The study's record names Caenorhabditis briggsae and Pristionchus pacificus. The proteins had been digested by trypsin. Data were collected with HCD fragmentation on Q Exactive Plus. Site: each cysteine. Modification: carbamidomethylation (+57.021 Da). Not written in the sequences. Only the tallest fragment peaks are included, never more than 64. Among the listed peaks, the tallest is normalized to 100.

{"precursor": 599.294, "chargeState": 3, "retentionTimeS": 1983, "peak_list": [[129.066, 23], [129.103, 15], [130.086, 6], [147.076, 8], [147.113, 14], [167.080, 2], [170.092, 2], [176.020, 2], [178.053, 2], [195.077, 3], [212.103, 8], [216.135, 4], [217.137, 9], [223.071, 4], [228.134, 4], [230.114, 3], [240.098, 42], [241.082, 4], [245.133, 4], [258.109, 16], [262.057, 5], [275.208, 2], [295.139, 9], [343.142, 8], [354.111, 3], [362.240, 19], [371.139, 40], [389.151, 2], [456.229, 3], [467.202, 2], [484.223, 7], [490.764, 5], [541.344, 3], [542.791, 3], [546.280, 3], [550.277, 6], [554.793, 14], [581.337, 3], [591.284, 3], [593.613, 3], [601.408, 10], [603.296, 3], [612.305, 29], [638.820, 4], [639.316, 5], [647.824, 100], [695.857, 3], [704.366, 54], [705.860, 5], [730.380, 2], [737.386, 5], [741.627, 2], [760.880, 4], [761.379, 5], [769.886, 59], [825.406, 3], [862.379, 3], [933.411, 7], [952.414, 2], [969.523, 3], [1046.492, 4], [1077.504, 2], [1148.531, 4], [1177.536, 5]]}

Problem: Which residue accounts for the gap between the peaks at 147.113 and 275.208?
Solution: That is a gap of 128.095, so it matches lysine (K) (residue mass 128.095).

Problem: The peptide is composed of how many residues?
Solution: 15 residues in total.

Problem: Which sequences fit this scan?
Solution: EQMLADQSRPYDSKK, 99%

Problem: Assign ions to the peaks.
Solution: y1 +K = 147.113 | y2 +K = 275.208 | y3 +S = 362.240 | y6 +PYD = 737.386 | y8++ +SR = 490.764 | y9++ +Q = 554.793 | y10++ +D = 612.305 | y11++ +A = 647.824 | y12++ +L = 704.366 | y13++ +M = 769.886 | b2 +EQ = 258.109 | b3 +M = 389.151 | y1-H2O = 129.103 | y1-NH3 = 130.086 | y9-NH3++ = 546.280 | y10-H2O++ = 603.296 | y11-H2O++ = 638.820 | y11-NH3++ = 639.316 | y12-NH3++ = 695.857 | y13-H2O++ = 760.880 | y13-NH3++ = 761.379 | y14-NH3++ = 825.406 | b2-H2O = 240.098 | b2-NH3 = 241.082 | b3-H2O = 371.139 | b4-H2O = 484.223 | a2 = 230.114 | parent-NH3+++ = 593.613 | int SK = 216.135 | int ML-CO = 217.137 | int ML = 245.133

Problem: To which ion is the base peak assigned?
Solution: Ion y11++ is the peak at m/z 647.824: the last 11 residues (ADQSRPYDSKK), charge 2+.